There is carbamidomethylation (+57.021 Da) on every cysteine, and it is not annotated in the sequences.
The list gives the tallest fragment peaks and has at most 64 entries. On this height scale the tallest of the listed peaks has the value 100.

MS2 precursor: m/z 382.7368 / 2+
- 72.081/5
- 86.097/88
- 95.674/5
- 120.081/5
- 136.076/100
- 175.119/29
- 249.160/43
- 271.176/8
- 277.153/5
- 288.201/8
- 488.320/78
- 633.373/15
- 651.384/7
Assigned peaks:
mz,ion
488.320,y5
277.153,b2 +YL
249.160,a2
271.176,int. AAK
86.097,Imm-L/I
136.076,Imm-Y
Match: YLAAAKK, probability 50%
Observed mass: 763.459 Da

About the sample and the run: The sample derives from Microbacterium sp. The enzyme used for digestion was trypsin. Instrument: Q Exactive HF.